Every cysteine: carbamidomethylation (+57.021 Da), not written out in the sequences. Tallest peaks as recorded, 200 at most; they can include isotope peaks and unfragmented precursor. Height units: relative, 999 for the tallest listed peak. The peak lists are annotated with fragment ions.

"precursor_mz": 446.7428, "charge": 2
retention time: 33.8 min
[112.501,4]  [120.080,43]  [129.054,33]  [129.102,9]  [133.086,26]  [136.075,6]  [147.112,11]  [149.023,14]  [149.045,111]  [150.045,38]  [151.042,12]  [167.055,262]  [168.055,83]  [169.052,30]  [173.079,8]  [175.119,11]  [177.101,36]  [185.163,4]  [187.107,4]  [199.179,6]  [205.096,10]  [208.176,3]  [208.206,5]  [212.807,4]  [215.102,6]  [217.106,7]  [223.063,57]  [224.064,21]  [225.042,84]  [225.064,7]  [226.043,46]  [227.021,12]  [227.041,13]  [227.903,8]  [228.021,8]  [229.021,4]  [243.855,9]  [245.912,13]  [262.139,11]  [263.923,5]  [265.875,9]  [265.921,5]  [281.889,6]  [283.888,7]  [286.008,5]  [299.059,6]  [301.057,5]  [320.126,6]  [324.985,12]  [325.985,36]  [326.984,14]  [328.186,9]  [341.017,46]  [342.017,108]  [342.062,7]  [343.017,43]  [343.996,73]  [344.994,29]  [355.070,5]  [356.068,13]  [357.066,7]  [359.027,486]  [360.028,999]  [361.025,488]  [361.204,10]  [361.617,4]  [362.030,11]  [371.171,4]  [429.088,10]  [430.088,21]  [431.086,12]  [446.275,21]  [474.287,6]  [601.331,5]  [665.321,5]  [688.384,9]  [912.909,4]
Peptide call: no confident match

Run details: Proteolysis was carried out with trypsin. Peptides were fragmented with HCD and the spectra were recorded on Q Exactive.